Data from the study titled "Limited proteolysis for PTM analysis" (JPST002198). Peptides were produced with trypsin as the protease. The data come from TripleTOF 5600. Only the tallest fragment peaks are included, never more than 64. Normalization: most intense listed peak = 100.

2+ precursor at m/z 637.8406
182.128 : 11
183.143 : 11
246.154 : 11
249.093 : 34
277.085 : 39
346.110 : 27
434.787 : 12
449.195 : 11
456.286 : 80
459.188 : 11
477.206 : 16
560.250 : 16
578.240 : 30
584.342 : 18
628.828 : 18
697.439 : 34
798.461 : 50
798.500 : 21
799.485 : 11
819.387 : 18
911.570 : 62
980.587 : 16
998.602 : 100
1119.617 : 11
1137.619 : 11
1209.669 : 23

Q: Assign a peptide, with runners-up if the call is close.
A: M(ox)ESLTLQPIAR
Probability correct: 99%

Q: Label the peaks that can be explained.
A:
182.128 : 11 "?"
183.143 : 11 "?"
246.154 : 11 "y2+"
249.093 : 34 "a2+"
277.085 : 39 "b2+"
346.110 : 27 "b3-H2O+"
434.787 : 12 "?"
449.195 : 11 "?"
456.286 : 80 "y4+"
459.188 : 11 "b4-H2O+"
477.206 : 16 "b4+"
560.250 : 16 "b5-H2O+"
578.240 : 30 "b5+"
584.342 : 18 "y5+"
628.828 : 18 "parent-H2O++"
697.439 : 34 "y6+"
798.461 : 50 "?"
798.500 : 21 "?"
799.485 : 11 "?"
819.387 : 18 "b7+"
911.570 : 62 "y8+"
980.587 : 16 "y9-H2O+"
998.602 : 100 "y9+"
1119.617 : 11 "?"
1137.619 : 11 "?"
1209.669 : 23 "?"

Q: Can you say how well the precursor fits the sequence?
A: Calc. m/z 637.8423, error -2.6 ppm.